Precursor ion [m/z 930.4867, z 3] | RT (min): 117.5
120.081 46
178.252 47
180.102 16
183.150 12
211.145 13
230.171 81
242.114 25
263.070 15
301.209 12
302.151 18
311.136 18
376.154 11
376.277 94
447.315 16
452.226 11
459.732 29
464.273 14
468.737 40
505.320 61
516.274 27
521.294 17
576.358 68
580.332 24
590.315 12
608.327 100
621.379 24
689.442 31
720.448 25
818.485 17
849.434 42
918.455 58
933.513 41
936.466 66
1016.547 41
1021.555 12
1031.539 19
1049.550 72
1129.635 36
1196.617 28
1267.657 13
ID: [+229.1629]-AYGSP[+15.9949]QSLFATEVLM[+15.9949]DELAEK[+229.1629] (0.75)
Measured neutral mass: 2788.438 Da
Identified fragments: 120.081 -> immonium F; 230.171 -> cleaved tag; 242.114 -> internal P[+15.9949]Q; 263.070 -> internal M[+15.9949]D; 301.209 -> b1; 376.154 -> internal LM[+15.9949]D; 376.277 -> y1; 464.273 -> b2; 505.320 -> y2; 521.294 -> b3; 576.358 -> y3; 580.332 -> a4; 590.315 -> b4-18; 608.327 -> b4; 689.442 -> y4; 818.485 -> y5; 849.434 -> b6; 918.455 -> b7-18; 933.513 -> y6; 936.466 -> b7; 1016.547 -> y7-64; 1021.555 -> a8; 1031.539 -> b8-18; 1049.550 -> b8; 1129.635 -> y8-64; 1196.617 -> b9; 1267.657 -> b10

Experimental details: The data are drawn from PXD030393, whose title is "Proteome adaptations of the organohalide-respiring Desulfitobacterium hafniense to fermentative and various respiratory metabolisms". The specimen is from Desulfitobacterium hafniense DCB-2. Experimental condition: strain: DCB-2; material: cells; extract: OFF-Gel peptide fraction; fraction: 01. The protease here was trypsin. Acquisition details: instrument Orbitrap Fusion Lumos, fragmentation HCD.